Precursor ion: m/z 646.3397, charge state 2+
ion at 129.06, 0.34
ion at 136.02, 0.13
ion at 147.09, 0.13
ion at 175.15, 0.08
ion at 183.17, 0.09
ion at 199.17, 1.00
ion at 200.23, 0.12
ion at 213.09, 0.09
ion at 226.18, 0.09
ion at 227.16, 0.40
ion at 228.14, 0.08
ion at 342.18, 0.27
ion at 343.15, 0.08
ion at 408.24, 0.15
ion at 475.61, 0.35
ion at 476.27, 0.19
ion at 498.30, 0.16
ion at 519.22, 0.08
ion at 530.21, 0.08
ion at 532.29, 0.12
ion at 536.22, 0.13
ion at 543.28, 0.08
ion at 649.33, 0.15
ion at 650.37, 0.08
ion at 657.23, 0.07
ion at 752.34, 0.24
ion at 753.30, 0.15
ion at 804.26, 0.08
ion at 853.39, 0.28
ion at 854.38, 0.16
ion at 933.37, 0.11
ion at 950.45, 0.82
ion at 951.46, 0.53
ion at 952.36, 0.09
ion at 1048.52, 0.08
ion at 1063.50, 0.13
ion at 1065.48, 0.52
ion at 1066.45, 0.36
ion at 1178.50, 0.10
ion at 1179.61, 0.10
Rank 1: ILDPTCLQNFK (high, 99%)
Mods: none; Chemical formula: C58H94N14O17S
Identified fragments:
y(1) 147.09
y(3) 408.24
y(4) 536.22
y(5) 649.33
y(6) 752.34
y(7) 853.39
y(8) 950.45
y(8)^2 475.61
y(9) 1065.48
y(10) 1178.50
b(2) 227.16
b(3) 342.18
y(1)-18 129.06
y(4)-17 519.22
y(8)-17 933.37
y(9)-17 1048.52
a(2) 199.17
y(5)+i 650.37
y(6)+i 753.30
y(7)+i 854.38
y(8)+i 951.46
y(9)+i 1066.45

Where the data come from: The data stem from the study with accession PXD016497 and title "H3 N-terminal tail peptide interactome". The sample under study is from Xenopus laevis. Sample conditions: material: egg extract; extract: biotinylated H3.3 N-terminal tail peptide pull-down, streptavidin beads. Digestion protease: trypsin. The mass spectrometer used was Orbitrap Fusion, with HCD as the fragmentation method. Low-resolution MS/MS; allow 0.5 m/z on fragment masses.